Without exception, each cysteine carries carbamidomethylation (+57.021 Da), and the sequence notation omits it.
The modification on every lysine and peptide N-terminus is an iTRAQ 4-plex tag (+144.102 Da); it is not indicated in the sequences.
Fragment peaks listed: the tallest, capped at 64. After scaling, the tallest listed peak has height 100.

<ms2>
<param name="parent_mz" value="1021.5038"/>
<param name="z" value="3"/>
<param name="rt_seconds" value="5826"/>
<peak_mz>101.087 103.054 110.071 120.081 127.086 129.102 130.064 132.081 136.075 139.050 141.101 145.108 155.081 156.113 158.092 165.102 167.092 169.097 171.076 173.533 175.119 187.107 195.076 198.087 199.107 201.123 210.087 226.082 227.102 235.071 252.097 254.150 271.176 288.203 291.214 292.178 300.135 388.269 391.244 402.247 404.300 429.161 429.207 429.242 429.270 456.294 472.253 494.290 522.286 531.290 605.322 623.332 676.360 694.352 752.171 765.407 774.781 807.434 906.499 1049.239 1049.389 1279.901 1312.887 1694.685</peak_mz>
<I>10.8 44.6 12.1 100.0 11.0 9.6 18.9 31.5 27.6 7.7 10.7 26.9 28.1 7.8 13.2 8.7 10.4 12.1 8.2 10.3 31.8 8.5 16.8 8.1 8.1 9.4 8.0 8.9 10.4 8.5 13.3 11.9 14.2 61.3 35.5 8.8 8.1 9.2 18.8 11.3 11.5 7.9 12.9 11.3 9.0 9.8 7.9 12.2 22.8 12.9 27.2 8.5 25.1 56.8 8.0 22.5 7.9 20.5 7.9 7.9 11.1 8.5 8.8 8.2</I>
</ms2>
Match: FVMTAASCFQSQNPGVSTVVLGAYDLR (probable)
Theoretical neutral mass: 3061.5123 Da
Share of listed intensity explained: 55%
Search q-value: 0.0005
Observed mass: 3061.490 Da
Residues whose order the peaks leave open: S7-V19, G22-D25
Matched peaks:
F immonium: 120.08
int(PG-28): 127.09
Y immonium: 136.08
tag ion: 145.11
int(PG): 155.08
y1-17: 158.09
int(VS-18): 169.10
y1: 175.12
int(VS): 187.11
int(TV): 201.12
int(PGV): 254.15
y2-17: 271.18
y2: 288.20
b1: 292.18
b2: 391.24
a3: 494.29
b3: 522.29
b4-18: 605.32
b4: 623.33
b5-18: 676.36
y6: 694.35
b6: 765.41
y7: 807.43
y8: 906.50

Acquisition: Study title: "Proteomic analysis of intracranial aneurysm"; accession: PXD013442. Sample from Homo sapiens. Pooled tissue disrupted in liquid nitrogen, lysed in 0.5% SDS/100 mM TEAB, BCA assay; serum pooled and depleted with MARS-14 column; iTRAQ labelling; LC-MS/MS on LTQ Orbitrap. Conditions of this sample: material: brain vessel tissue; groups in itraq mix: control and three intracranial aneurysm subgroups (pooled). Digestion enzyme: trypsin. Data were collected with HCD fragmentation on LTQ Orbitrap.